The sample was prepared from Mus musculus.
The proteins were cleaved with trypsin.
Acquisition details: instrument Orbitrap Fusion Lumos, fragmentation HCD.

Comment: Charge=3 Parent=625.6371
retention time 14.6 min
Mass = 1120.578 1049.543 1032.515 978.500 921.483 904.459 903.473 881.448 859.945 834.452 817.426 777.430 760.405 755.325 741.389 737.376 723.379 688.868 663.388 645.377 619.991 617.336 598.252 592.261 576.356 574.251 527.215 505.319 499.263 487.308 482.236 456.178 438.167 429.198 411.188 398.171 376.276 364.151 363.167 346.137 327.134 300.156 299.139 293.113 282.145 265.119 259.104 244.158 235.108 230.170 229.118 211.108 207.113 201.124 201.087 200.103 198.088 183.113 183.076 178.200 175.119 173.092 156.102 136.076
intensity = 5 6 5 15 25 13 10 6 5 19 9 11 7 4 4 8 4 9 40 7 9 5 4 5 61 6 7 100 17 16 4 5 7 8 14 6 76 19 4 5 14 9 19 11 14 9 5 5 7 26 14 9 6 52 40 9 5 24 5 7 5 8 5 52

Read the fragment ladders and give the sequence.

Precursor (3+) at m/z 625.6371: neutral mass 1873.889 Da.

y series | from C-terminus | start H2O + H+ (19.018):
y1 376.276: +357.258 = K(+229.16)
y2 505.319: +129.043 = E
y3 576.356: +71.037 = A
y4 663.388: +87.032 = S
y5 777.430: +114.042 = N
y6 834.452: +57.022 = G
y7 921.483: +87.031 = S
y8 1049.543: +128.060 = Q
y9 1120.578: +71.035 = A
From: last y ion; to: whole peptide (MH+); difference: 754.32 = unidentified residues

We read the b series from the N-terminus, starting from a proton (1.007):
b2 229.118: +228.111 = possibly D + L/I, or E + V, or M + P
b3 300.156: +71.038 = A
b4 429.198: +129.042 = E
b5 592.261: +163.063 = Y
b6 755.325: +163.064 = Y

Partial sequence: {228.111}AEYYAQSGNSAEK[+229.1629].

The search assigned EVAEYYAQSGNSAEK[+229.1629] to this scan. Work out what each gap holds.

Gap 228.111 -> EV (228.111)
The peptide's calculated mass is 1873.890 Da.

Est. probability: 99%
Peaks accounted for: immonium Y (136.08) | int. AE-CO (173.09) | int. AE-H2O (183.08) | int. AQ (200.10) | int. AE (201.09) | a2 (201.12) | int. YA-CO (207.11) | b2-H2O (211.11) | b2 (229.12) | intact tag (230.17) | int. YA (235.11) | y2-H2O(2+) (244.16) | int. SGN (259.10) | int. EY-CO (265.12) | b3-H2O (282.15) | int. EY (293.11) | int. YY-CO (299.14) | b3 (300.16) | int. YY (327.13) | int. SGNS (346.14) | int. YAQ (363.17) | int. AEY (364.15) | y1 (376.28) | int. YYA (398.17) | b4-H2O (411.19) | b4 (429.20) | int. EYY-H2O (438.17) | int. EYY (456.18) | y2-H2O (487.31) | y2 (505.32) | int. AEYY (527.22) | b5-H2O (574.25) | y3 (576.36) | b5 (592.26) | y4-H2O (645.38) | y4 (663.39) | b6 (755.33) | y5-NH3 (760.41) | y5 (777.43) | y6-NH3 (817.43) | y6 (834.45) | y7-H2O (903.47) | y7-NH3 (904.46) | y7 (921.48) | y8-NH3 (1032.52) | y8 (1049.54) | y9 (1120.58)